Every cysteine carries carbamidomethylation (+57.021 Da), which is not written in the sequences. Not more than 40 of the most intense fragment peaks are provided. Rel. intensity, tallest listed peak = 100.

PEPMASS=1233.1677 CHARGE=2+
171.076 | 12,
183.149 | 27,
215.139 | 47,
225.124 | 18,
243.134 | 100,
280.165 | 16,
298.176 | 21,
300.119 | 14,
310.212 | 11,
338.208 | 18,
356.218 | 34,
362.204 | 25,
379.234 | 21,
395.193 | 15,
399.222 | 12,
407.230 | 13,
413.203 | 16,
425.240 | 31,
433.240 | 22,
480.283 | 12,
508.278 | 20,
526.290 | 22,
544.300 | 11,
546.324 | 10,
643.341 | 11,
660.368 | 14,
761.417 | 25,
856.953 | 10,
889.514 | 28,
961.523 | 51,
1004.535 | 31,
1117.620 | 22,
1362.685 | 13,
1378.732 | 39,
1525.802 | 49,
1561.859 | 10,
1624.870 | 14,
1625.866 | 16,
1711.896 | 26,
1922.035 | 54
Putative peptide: ELISTPISVFFNIDKTNIASQK (confidence 99%)
Elemental formula: C112H181N27O35
Calculated monoisotopic mass: 2464.3213 Da
Share of listed intensity explained: 80%
Backbone bonds with an ion: 15 of 21
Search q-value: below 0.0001
Residues the ladder does not order: E1-L2, S4-T5, P6-I7, F11-N12, S20-K22
Peaks accounted for:
  215.139 a2
  225.124 b2-H2O
  243.134 b2
  280.165 internal PIS-H2O
  298.176 internal PIS
  338.208 b3-H2O
  356.218 b3
  362.204 y3
  399.222 internal ISTP
  425.240 b4-H2O
  433.240 y4
  526.290 b5-H2O
  544.300 b5
  546.324 y5
  643.341 y6-NH3
  660.368 y6
  761.417 y7
  889.514 y8
  961.523 y17(2+)
  1004.535 y9
  1117.620 y10
  1378.732 y12
  1525.802 y13
  1624.870 y14
  1625.866 y14 13C
  1711.896 y15
  1922.035 y17

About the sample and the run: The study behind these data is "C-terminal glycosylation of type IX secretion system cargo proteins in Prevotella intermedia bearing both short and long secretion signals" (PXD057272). Derived from Prevotella intermedia ATCC 25611 = DSM 20706. Sample details: strain: ATCC 25611; medium: brain-heart infusion and tryptic soy broth with hemin, vitamin K and cysteine; time: 24 h growth. Enzymatic digestion was performed using trypsin. Analysis was carried out on Orbitrap Fusion Lumos.